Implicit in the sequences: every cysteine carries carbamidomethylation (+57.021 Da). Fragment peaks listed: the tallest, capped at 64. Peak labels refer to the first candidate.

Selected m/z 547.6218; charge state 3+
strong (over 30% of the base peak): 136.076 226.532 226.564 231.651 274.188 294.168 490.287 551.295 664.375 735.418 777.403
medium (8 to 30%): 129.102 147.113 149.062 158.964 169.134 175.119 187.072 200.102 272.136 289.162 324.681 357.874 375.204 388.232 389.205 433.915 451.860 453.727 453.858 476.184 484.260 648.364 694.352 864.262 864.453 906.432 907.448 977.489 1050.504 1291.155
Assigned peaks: 175.119 y1 | 289.162 y2 | 388.232 y3 | 551.295 y4 | 664.375 y5 | 735.418 y6 | 864.453 y7 | 1050.504 y9 | 294.168 b2 | 490.287 b4 | 648.364 b6 | 324.681 b6(2+) | 777.403 b7 | 389.205 b7(2+) | 906.432 b8 | 453.727 b8(2+) | 977.489 b9 | 272.136 y2-NH3 | 187.072 internal GE | 136.076 immonium Y
Candidates, best first: {"RHPVTGEEAIYVNR": "99%"}
Molecular formula: C71H113N23O22 | Explained intensity: 54% | Observed mass: 1639.844 Da | Order not shown by the fragments: R1-H2, P3-V4

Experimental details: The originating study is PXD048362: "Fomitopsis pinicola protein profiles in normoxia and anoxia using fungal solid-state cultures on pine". This sample is of Fomitopsis pinicola origin. Protein cleavage by trypsin. Mass spectrometer used: Orbitrap Exploris 480.